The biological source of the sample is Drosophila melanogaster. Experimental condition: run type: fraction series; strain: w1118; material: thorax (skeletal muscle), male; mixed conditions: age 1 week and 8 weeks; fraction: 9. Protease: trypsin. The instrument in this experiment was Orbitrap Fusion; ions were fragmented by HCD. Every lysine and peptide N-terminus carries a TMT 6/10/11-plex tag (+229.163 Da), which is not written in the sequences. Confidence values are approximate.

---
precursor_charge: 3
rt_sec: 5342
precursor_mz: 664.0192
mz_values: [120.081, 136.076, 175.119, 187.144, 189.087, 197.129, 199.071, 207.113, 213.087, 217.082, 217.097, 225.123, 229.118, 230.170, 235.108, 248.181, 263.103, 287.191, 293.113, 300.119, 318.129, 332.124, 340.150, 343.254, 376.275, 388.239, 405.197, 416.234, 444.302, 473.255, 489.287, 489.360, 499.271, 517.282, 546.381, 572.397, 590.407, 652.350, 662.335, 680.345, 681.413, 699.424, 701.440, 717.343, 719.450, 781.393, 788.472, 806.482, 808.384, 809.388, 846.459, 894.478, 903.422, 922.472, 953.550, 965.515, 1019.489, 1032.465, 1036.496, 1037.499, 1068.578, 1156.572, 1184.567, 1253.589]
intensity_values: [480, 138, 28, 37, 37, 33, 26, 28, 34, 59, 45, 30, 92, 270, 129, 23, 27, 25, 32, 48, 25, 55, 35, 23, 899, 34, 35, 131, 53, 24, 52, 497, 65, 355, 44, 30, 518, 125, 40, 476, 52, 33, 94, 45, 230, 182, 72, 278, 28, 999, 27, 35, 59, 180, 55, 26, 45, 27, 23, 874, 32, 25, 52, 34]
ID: GETYELDFSETLK
Posterior probability: 99%
Calculated monoisotopic mass: 1989.0348 Da
Explained intensity: 91%
Species: Drosophila melanogaster
Order not fixed by the main ion series: none
Ion assignments: 376.28 (y1); 489.36 (y2); 590.41 (y3); 719.45 (y4); 806.48 (y5); 953.55 (y6); 1068.58 (y7); 287.19 (b1); 416.23 (b2); 517.28 (b3); 680.35 (b4); 809.39 (b5); 922.47 (b6); 1037.50 (b7); 1184.57 (b8); 572.40 (y3-H2O); 701.44 (y4-H2O); 788.47 (y5-H2O); 499.27 (b3-H2O); 662.34 (b4-H2O); 1019.49 (b7-H2O); 1253.59 (b9-H2O); 388.24 (a2); 489.29 (a3); 652.35 (a4); 781.39 (a5); 894.48 (a6); 1156.57 (a8); 189.09 (internal-SE-CO); 199.07 (internal-SE-H2O); 207.11 (internal-FS-CO); 217.08 (internal-SE); 217.10 (internal-FS-H2O); 229.12 (internal-LD); 235.11 (internal-FS); 263.10 (internal-DF); 293.11 (internal-YE); 300.12 (internal-SET-H2O); 318.13 (internal-SET); 120.08 (imm F); 136.08 (imm Y); 230.17 (intact tag)
Probably co-isolated: LTPGTM(+15.99)IEWGNNWAR, charge 3, m/z 664.34; its peaks: 175.12 (y1); 444.30 (b2); 699.42 (b5); 717.34 (y6); 846.46 (b6); 903.42 (y7); 1032.47 (y8)